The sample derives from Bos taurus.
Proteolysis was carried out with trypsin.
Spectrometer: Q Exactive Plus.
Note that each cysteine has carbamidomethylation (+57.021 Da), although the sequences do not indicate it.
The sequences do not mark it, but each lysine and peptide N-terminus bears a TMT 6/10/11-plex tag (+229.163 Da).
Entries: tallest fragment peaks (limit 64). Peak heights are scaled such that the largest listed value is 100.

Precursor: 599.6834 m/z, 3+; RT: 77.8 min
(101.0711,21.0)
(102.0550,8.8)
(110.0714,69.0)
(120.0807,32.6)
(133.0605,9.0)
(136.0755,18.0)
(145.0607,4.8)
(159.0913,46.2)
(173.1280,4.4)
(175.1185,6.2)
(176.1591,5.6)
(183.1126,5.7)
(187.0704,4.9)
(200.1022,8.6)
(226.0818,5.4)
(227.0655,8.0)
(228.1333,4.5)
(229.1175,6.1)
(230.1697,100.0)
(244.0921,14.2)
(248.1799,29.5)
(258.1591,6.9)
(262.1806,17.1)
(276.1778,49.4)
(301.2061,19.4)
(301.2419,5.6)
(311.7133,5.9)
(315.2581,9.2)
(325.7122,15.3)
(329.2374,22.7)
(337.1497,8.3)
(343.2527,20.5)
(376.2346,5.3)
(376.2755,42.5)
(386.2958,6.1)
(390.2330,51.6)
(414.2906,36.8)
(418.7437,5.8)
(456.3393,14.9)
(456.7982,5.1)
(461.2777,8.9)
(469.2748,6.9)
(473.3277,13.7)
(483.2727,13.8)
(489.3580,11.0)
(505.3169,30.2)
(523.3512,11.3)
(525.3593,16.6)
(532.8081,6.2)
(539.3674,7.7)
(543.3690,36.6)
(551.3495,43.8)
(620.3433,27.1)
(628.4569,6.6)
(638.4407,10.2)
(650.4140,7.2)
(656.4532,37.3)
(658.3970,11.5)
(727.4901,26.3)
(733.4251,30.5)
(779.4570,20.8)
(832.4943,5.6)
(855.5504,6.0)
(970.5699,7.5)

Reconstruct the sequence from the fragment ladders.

Precursor: m/z 599.6834; charge: 3+; neutral mass: 1796.028 Da.

y series read C-terminus first; origin at water plus a proton (19.018):
y1 376.2755: +357.2577 = K(+229.16)
y2 505.3169: +129.0414 = E
y3 620.3433: +115.0264 = D
y4 733.4251: +113.0818 = L/I
y5 832.4943: +99.0692 = V
Beyond the last y ion, up to the whole peptide (MH+): 964.54 = a gap of unknown composition

Stepping through the b ions from the N-terminus, beginning from a proton (1.007):
b1 301.2061: +300.1988 = A with the terminal +229.16
b2 414.2906: +113.0845 = L/I
b3 551.3495: +137.0589 = H
b4 650.4140: +99.0645 = V
b5 779.4570: +129.0430 = E

From b 779.4570, y 832.4943 and the neutral mass: 186.09 = W

Calculated mass 1796.024 Da; matched peptide ALHVEWVIDEK. These steps cannot tell L from I.

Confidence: 99%
Fragment assignments: 102.0550 (Imm-E), 110.0714 (Imm-H), 159.0913 (Imm-W), 229.1175 (VE internal), 230.1697 (cleaved tag), 276.1778 (b3 2+), 301.2061 (b1), 325.7122 (b4 2+), 376.2755 (y1), 386.2958 (a2), 390.2330 (b5 2+), 414.2906 (b2), 483.2727 (b6 2+), 505.3169 (y2), 523.3512 (a3), 532.8081 (b7 2+), 551.3495 (b3), 620.3433 (y3), 650.4140 (b4), 733.4251 (y4), 779.4570 (b5), 832.4943 (y5)